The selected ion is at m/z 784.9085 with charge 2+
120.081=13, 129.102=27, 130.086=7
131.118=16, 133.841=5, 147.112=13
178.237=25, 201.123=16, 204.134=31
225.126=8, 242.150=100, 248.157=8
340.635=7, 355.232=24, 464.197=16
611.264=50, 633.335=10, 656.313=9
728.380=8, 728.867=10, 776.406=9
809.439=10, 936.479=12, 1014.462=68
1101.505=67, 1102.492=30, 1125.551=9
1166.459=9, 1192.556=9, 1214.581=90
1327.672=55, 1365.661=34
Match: LQLLSPFDKWDGK and a sodium ion in place of a proton (+21.982 Da), position not fixed by the fragments
Confidence: 90%
Source protein: Aconitate hydratase, mitochondrial (LOC113494725, A0A7E5VL02)
Residues: 571-583
Taxon: Trichoplusia ni
Marked peaks: 242.150 (b(2)), 1214.581 (y(10)), 1014.462 (y(8)), 1101.505 (y(9)), 1327.672 (y(11)), 204.134 (y(2)), 129.102 (y(1)-H2O), 355.232 (b(3)), 201.123 (internal LS), 120.081 (immonium F), 147.112 (y(1)), 936.479 (b(8)), 633.335 (y(5)), 225.126 (b(2)-NH3), 130.086 (y(1)-NH3)

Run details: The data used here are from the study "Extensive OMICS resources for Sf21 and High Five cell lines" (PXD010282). Species in the dataset: Spodoptera frugiperda and Trichoplusia ni. The sample: strain: High Five; material: cells; extract: tryptic peptides, high pH reversed-phase prefractionated; method: MaxQuant Andromeda peak list, HCD FTMS. The proteins were cleaved with trypsin. Charge deconvolution was applied to those fragments whose charge was readable.